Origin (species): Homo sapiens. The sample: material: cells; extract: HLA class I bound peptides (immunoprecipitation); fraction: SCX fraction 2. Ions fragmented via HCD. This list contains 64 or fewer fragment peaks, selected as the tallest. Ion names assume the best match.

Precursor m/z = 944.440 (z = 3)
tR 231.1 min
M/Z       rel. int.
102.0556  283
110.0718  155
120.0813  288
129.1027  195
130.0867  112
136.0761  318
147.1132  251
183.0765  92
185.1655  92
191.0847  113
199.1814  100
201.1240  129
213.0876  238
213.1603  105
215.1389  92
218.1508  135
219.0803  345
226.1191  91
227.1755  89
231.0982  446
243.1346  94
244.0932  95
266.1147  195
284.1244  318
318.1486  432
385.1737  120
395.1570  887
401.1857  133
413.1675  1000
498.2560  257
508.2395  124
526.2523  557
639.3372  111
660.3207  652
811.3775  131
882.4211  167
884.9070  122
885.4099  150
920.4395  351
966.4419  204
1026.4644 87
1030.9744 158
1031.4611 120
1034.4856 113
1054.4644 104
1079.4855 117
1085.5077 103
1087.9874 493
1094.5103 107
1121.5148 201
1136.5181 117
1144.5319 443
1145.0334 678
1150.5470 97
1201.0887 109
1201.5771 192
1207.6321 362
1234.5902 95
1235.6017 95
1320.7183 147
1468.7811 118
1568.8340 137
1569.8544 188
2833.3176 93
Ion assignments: 147.11 y_1 +K, 218.15 y_2 +A, 660.32 y_6, 920.44 y_8 +PY, 1034.49 y_9 +N, 1121.51 y_10 +S, 1234.59 y_11 +L, 811.38 y_14^2 +YSH, 884.91 y_15^2 +F, 966.44 y_16^2 +Y, 1030.97 y_17^2 +E, 1087.99 y_18^2 +N, 1144.53 y_19^2 +L, 1201.09 y_20^2 +I, 129.10 y_1-H2O, 130.09 y_1-NH3, 201.12 y_2-NH3, 1079.49 y_18-NH3^2, 183.08 b_2-H2O, 284.12 b_3-H2O, 413.17 b_4-H2O, 526.25 b_5-H2O, 639.34 b_6-H2O, 882.42 b_8-H2O, 102.06 a_1, 199.18 internal IL-CO, 213.09 internal TE-H2O, 215.14 internal EI-CO, 227.18 internal IL, 231.10 internal TE, 243.13 internal EI, 244.09 internal NE, 110.07 imm H, 120.08 imm F, 136.08 imm Y, 885.41 y_15^2 iso1, 1145.03 y_19^2 iso1, 1235.60 y_11 iso1
Proposed peptides:
#1 Q[Deamidated]ATEILNEYFYSHLSNPYPSEEAK	98%
Modified residues: deamidation on Q1; Molecular formula: C128H183N29O44; Monoisotopic mass: 2830.2974 Da; Bonds covered: 14 of 23; Neutral mass: 2830.298 Da; Residues whose order the peaks leave open: Q1-E4, Y11-H13, P17-Y18, P19-E22